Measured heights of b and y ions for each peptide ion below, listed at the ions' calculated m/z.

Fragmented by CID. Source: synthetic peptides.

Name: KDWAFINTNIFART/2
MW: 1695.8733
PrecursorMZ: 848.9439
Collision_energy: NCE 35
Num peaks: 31
244.129 3 b2
276.167 3 y2
347.204 6 y3
430.208 5 b3
494.272 27 y4
501.246 12 b4
598.825 1 y10^2
602.311 3 b10^2
607.356 10 y5
634.343 1 y11^2
648.314 19 b5
675.846 1 b11^2
711.364 2 b12^2
721.399 19 y6
727.383 4 y12^2
761.398 31 b6
784.896 1 y13^2
789.415 60 b13^2
822.447 31 y7
875.441 5 b7
936.490 100 y8
976.489 5 b8
1049.574 80 y9
1090.532 4 b9
1196.642 66 y10
1203.616 13 b10
1267.679 29 y11
1350.684 5 b11
1421.721 4 b12
1453.759 19 y12
1568.786 18 y13

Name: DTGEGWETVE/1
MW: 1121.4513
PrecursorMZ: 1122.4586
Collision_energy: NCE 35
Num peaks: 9
646.247 6 b6
663.298 2 y5
720.320 1 y6
775.289 18 b7
849.362 1 y7
876.337 22 b8
906.384 7 y8
975.405 100 b9
1007.432 1 y9

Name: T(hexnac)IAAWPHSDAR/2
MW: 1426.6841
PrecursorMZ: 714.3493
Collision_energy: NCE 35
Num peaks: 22
246.156 41 y2
341.667 5 y6^2
361.183 6 y3
418.218 7 b2
434.707 2 y7^2
448.215 7 y4
470.225 13 y8^2
489.255 8 b3
490.745 2 b7^2
505.744 32 y9^2
560.293 11 b4
562.286 4 y10^2
585.274 6 y5
591.775 16 b9^2
627.293 1 b10^2
682.327 100 y6
746.372 3 b5
868.406 32 y7
939.443 34 y8
980.484 34 b7
1010.480 23 y9
1182.543 42 b9

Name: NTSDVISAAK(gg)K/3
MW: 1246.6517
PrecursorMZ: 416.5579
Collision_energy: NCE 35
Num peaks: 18
147.113 5 y1
216.098 12 b2
230.648 3 y3^2
266.166 7 y4^2
303.130 4 b3
309.682 60 y5^2
366.224 18 y6^2
389.251 34 y2
460.288 22 y3
473.272 8 y8^2
517.225 100 b5
531.325 23 y4
551.280 4 b10^2
567.312 40 y10^2
618.357 43 y5
630.309 7 b6
717.341 2 b7
731.441 2 y6

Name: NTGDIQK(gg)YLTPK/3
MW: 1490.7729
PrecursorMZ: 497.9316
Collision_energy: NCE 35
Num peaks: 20
147.113 1 y1
216.098 8 b2
244.166 11 y2
311.184 1 y5^2
345.213 18 y3
388.146 4 b4
432.253 14 y6^2
436.217 3 b7^2
458.297 8 y4
517.749 3 b8^2
552.824 16 y8^2
574.291 2 b9^2
610.338 3 y9^2
621.361 17 y5
624.815 5 b10^2
629.289 5 b6
638.848 100 y10^2
673.341 3 b11^2
689.372 18 y11^2
863.499 3 y6

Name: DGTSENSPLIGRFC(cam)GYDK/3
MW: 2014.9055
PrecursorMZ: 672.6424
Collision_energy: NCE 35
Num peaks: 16
274.103 6 b3
473.216 4 y7^2
490.178 4 b5
501.727 15 y8^2
558.269 4 y9^2
604.221 6 b6
614.302 2 b12^2
642.255 4 y5
663.337 33 y11^2
706.853 25 y12^2
763.875 71 y13^2
828.396 42 y14^2
871.912 100 y15^2
877.894 2 b16^2
922.436 8 y16^2
935.407 4 b17^2

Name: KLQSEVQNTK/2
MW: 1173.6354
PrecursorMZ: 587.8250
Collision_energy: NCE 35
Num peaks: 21
242.186 22 b2
248.160 5 y2
295.169 3 y5^2
343.198 6 b6^2
362.203 22 y3
370.245 11 b3
403.206 12 y7^2
457.277 11 b4
464.248 11 b8^2
467.235 6 y8^2
490.262 20 y4
514.772 25 b9^2
523.777 100 y9^2
685.388 28 b6
718.373 36 y6
805.405 78 y7
813.446 23 b7
927.489 3 b8
933.464 62 y8
1028.537 41 b9
1046.548 52 y9

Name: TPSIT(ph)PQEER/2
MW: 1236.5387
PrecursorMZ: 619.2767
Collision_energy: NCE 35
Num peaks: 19
199.108 5 b2
286.140 5 b3
304.162 20 y2
329.661 2 y5^2
399.224 5 b4
420.168 4 y6^2
433.204 6 y3
476.710 1 y7^2
520.226 26 y8^2
561.263 36 y4
568.753 37 y9^2
580.238 13 b5
658.315 100 y5
805.349 3 b7
839.329 23 y6
934.392 8 b8
952.414 8 y7
1039.446 13 y8
1063.434 2 b9

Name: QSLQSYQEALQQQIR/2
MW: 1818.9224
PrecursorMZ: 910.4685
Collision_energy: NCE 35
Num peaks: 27
288.203 6 y2
329.182 10 b3
416.262 13 y3
457.241 6 b4
544.320 68 y4
557.304 2 y9^2
672.379 100 y5
682.352 25 y11^2
707.336 11 b6
746.381 21 y12^2
785.463 61 y6
802.923 34 y13^2
835.394 23 b7
846.439 35 y14^2
856.500 59 y7
964.437 7 b8
985.543 42 y8
1035.474 16 b9
1113.601 50 y9
1148.558 19 b10
1276.617 55 b11
1363.696 59 y11
1404.675 12 b12
1491.755 11 y12
1532.734 8 b13
1604.839 4 y13
1645.818 15 b14

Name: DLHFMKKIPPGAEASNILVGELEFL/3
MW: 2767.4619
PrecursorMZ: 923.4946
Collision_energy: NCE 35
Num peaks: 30
279.170 5 y2
366.177 1 b3
408.213 1 y3
507.284 3 b8^2
513.246 1 b4
521.297 2 y4
644.286 2 b5
668.366 2 b12^2
707.361 17 y6
732.887 2 b13^2
768.406 3 b14^2
772.381 2 b6
806.429 6 y7
811.922 2 b15^2
868.943 6 b16^2
900.476 2 b7
925.485 1 b17^2
982.027 40 b18^2
999.051 1 y19^2
1013.560 7 b8
1031.561 100 b19^2
1032.598 38 y9
1060.072 9 b20^2
1063.099 2 y20^2
1124.593 58 b21^2
1181.135 32 b22^2
1202.153 2 y22^2
1245.657 97 b23^2
1270.683 1 y23^2
1319.191 5 b24^2

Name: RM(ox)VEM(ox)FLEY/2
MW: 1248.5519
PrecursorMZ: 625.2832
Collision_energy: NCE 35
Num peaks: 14
182.081 2 y1
311.124 7 y2
403.212 1 b3
413.683 2 b6^2
424.208 2 y3
470.225 16 b7^2
532.255 2 b4
534.746 100 b8^2
571.276 2 y4
679.290 4 b5
718.312 1 y5
826.359 7 b6
939.443 27 b7
1068.485 16 b8

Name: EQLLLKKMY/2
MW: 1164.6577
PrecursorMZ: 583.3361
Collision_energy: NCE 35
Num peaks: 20
182.081 6 y1
258.108 5 b2
285.159 1 y4^2
313.122 8 y2
371.193 6 b3
398.243 2 y6^2
427.279 4 b7^2
441.217 11 y3
454.786 11 y7^2
484.277 20 b4
492.799 100 b8^2
518.815 15 y8^2
569.312 14 y4
597.361 5 b5
682.396 15 y5
725.456 6 b6
795.480 11 y6
853.551 13 b7
908.564 10 y7
984.591 8 b8

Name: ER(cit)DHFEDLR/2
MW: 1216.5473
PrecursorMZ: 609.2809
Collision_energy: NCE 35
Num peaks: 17
175.119 2 y1
270.114 2 b4^2
288.203 100 y2
403.230 3 y3
408.170 1 b6^2
466.217 6 y7^2
522.225 2 b8^2
532.273 5 y4
539.221 2 b4
544.760 3 y8^2
679.341 6 y5
686.289 1 b5
815.332 2 b6
816.400 7 y6
930.359 69 b7
931.427 40 y7
1043.443 4 b8